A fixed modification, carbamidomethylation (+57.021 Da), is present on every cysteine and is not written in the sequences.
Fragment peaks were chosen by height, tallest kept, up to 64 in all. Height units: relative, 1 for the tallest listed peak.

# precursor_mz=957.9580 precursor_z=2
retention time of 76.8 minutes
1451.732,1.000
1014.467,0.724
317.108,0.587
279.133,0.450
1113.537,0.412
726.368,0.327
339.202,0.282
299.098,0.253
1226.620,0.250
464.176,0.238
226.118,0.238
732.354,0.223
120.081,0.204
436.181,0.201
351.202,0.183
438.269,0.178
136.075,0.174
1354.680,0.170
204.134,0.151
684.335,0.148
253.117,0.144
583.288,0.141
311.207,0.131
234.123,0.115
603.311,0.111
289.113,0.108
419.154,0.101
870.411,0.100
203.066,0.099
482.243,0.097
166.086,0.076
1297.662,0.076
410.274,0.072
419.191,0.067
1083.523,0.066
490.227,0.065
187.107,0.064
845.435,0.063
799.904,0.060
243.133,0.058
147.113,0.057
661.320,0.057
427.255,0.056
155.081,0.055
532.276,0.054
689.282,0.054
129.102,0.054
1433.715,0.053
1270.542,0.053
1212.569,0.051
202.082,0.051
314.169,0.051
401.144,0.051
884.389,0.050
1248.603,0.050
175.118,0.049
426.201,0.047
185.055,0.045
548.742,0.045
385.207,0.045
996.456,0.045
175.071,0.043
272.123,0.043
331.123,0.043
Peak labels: [(1451.732, "y14+"), (1014.467, "y9+"), (317.108, "b3+"), (1113.537, "y10+"), (726.368, "y14++"), (339.202, "internal PGAL"), (299.098, "b3-H2O+"), (1226.620, "y11+"), (464.176, "b4+"), (226.118, "internal PGA"), (120.081, "Imm-F"), (436.181, "a4+"), (351.202, "y3+"), (438.269, "internal PGALV"), (1354.680, "y13+"), (204.134, "y2+"), (684.335, "y6+"), (583.288, "y5+"), (289.113, "a3+"), (870.411, "y7+"), (203.066, "b2+"), (482.243, "y4+"), (1297.662, "y12+"), (187.107, "y2-NH3+"), (799.904, "y15++"), (147.113, "y1+"), (155.081, "internal PG"), (689.282, "b7+"), (129.102, "y1-H2O+"), (1433.715, "y14-H2O+"), (202.082, "internal SN"), (185.055, "b2-H2O+"), (996.456, "y9-H2O+"), (175.071, "a2+")]
Peptide call: DSNFPGALVGSWTTMFGK, high, 99%
Mods: none; Calculated monoisotopic mass: 1913.8982 Da; Precursor error: +1.7 ppm; Explained intensity: 72%; Bonds covered: 15 of 17; From protein: Protein NipSnap homolog 1-like (LOC116293613, A0A6P8HWA2); Position in protein: 102-119; Precursor neutral mass: 1913.901 Da

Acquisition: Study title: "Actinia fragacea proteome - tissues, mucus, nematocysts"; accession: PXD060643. This sample is of Actinia fragacea origin. Sample conditions: material: nematocysts; extract: SDT buffer protein extract, trypsin digest. Protein cleavage by trypsin. The mass spectrometer was Q Exactive HF.